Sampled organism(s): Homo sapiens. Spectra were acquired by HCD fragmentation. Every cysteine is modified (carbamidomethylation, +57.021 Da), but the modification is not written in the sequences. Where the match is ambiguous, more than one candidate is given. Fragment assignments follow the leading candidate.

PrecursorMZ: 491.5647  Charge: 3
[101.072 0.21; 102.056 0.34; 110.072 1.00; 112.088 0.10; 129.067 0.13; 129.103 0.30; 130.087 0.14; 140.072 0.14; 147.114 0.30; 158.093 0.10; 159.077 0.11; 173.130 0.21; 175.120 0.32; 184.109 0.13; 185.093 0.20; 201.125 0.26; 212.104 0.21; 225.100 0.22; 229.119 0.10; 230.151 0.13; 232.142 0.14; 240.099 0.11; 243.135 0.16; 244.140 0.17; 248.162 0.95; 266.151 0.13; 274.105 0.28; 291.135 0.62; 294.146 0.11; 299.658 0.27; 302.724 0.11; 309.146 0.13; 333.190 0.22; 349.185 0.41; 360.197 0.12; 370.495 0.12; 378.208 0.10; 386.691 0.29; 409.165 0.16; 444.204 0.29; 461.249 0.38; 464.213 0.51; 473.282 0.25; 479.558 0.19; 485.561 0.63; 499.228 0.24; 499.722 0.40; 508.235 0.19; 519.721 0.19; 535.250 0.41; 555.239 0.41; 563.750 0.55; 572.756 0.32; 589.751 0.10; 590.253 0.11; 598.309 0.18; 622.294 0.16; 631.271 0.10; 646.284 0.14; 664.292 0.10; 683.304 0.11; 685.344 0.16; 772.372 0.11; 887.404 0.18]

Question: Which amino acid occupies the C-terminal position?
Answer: Arginine, written R.

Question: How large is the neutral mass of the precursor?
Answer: 1471.672 Da, i.e. (m/z − 1.00728) × 3.

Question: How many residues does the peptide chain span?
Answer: Residue count: 13.

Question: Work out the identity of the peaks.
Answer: y1 +R = 175.120, y2 +G = 232.142, y3 +T = 333.190, y4 +Q = 461.249, y5 +H = 598.309, y5 2+ = 299.658, y6 +S = 685.344, y7 +S = 772.372, y7 2+ = 386.691, y8 +D = 887.404, y8 2+ = 444.204, y9 2+ +Q = 508.235, y10 2+ +E = 572.756, y11 2+ +V = 622.294, y1-NH3 = 158.093, y9-H2O 2+ = 499.228, y9-NH3 2+ = 499.722, y10-H2O 2+ = 563.750, b2-H2O = 212.104, b6-H2O = 683.304, a1 = 101.072, prec-H2O 3+ = 485.561, internal TG = 159.077, internal TV-CO = 173.130, internal TV = 201.125, internal SH = 225.100, internal VE = 229.119, E immonium = 102.056, H immonium = 110.072, R-NH3 immonium = 112.088

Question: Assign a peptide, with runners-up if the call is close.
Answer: QTVEQDSSHQTGR, 99%